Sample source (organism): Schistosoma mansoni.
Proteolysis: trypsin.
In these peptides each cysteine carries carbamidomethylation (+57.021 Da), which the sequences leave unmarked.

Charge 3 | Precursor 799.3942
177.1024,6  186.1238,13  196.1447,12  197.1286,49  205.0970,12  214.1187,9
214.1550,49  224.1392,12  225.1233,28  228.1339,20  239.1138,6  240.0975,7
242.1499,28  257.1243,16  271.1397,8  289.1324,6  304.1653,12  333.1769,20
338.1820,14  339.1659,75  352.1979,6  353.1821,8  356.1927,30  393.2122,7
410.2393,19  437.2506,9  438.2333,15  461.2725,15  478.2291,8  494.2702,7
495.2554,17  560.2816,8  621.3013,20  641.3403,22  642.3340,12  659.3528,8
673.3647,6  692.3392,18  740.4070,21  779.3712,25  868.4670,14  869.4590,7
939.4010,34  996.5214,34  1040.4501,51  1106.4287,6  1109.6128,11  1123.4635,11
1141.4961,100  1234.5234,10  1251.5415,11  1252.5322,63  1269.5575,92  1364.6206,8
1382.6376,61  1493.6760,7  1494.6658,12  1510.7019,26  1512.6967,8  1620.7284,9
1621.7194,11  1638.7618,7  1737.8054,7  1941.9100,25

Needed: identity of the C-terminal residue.
Lysine (K)

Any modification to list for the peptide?
No, nothing to report.

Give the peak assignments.
333.1769 -> y3; 461.2725 -> y4; 621.3013 -> y5; 692.3392 -> y6; 779.3712 -> y7; 939.4010 -> y8; 1040.4501 -> y9; 1141.4961 -> y10; 1269.5575 -> y11; 1382.6376 -> y12; 1510.7019 -> y13; 1638.7618 -> y14; 1941.9100 -> y17; 242.1499 -> b2; 356.1927 -> b3; 659.3528 -> b6; 1251.5415 -> y11-H2O; 1252.5322 -> y11-NH3; 1364.6206 -> y12-H2O; 1493.6760 -> y13-NH3; 1621.7194 -> y14-NH3; 224.1392 -> b2-H2O; 225.1233 -> b2-NH3; 338.1820 -> b3-H2O; 339.1659 -> b3-NH3; 437.2506 -> b4-H2O; 438.2333 -> b4-NH3; 494.2702 -> b5-H2O; 495.2554 -> b5-NH3; 641.3403 -> b6-H2O; 740.4070 -> b7-H2O; 868.4670 -> b8-H2O; 869.4590 -> b8-NH3; 996.5214 -> b9-H2O; 1109.6128 -> b10-H2O; 214.1550 -> a2; 177.1024 -> int(GF-CO); 186.1238 -> int(KG); 205.0970 -> int(GF); 214.1187 -> int(NV); 228.1339 -> int(LN); 257.1243 -> int(QQ); 271.1397 -> int(NVG); 289.1324 -> int(CK); 304.1653 -> int(VGF)

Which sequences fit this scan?
QLNVGFVQQIQTTCSACKGEK
ID confidence: confident
Runners-up: -

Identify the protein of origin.
Putative hsp40, subfamily A, members 1,2,4 (G4V805), residues 164 to 184.

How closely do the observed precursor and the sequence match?
Since the calculated m/z is 799.3947, the error works out to -0.7 ppm.

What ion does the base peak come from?
m/z 1141.4961 is assigned as y10, that is, the last 10 residues (TTCSACKGEK), charge 1+.

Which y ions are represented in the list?
y3, y4, y5, y6, y7, y8, y9, y10, y11, y12, y13, y14 and y17.